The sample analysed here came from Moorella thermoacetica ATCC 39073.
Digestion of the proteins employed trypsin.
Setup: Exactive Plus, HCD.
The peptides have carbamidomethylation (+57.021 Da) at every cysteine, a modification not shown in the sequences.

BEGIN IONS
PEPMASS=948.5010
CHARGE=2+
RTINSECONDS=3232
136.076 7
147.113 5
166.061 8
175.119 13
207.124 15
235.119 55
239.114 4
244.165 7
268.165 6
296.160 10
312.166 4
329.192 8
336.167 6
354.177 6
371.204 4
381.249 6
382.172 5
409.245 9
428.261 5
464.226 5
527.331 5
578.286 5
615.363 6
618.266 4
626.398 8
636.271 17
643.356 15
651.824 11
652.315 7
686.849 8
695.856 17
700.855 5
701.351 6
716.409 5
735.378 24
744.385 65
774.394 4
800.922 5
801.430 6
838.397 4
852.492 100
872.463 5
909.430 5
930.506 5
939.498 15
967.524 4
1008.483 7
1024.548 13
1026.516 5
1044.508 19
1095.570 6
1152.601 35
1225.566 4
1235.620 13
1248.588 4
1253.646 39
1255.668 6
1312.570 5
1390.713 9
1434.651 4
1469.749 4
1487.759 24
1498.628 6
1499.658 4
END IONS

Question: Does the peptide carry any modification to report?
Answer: Yes. Reportable: cyclisation to pyroglutamate on the N-terminus.

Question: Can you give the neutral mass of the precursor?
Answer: 1894.987 Da [(m/z − 1.00728) × 2].

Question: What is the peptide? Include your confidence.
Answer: [Gln->pyro-Glu]-QAILPHTGAGDPEVVVGPR
ID confidence: near certain

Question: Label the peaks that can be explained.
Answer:
| m/z | ion |
|---|---|
| 852.492 | y8 |
| 744.385 | y15++ |
| 235.119 | PH internal |
| 1253.646 | y13 |
| 1152.601 | y12 |
| 735.378 | y15-H2O++ |
| 1487.759 | y15 |
| 1044.508 | b11 |
| 695.856 | y14++ |
| 643.356 | b6 |
| 207.124 | PH-CO internal |
| 939.498 | prec-H2O++ |
| 175.119 | y1 |
| 1024.548 | y10 |
| 296.160 | b3 |
| 409.245 | b4 |
| 1390.713 | y14 |
| 686.849 | y14-H2O++ |
| 329.192 | y3 |
| 626.398 | y6 |
| 801.430 | b8 |
| 336.167 | PHT internal |
| 268.165 | a3 |
| 1095.570 | y11 |
| 615.363 | a6 |
| 381.249 | a4 |
| 800.922 | y16++ |
| 428.261 | y4 |
| 527.331 | y5 |
| 872.463 | b9 |
| 464.226 | PHTGA internal |
| 312.166 | y3-NH3 |
| 1469.749 | y15-H2O |
| 239.114 | HT internal |
| 967.524 | y9 |

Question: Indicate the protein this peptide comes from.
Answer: AIR synthase related protein-like protein (Moth_0697, Q2RKM3), residues 12 to 30 (shared; other genes: 1).

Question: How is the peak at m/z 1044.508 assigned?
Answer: Peak at m/z 1044.508, assigned b11: the first 11 residues (QAILPHTGAGD), charge 1+.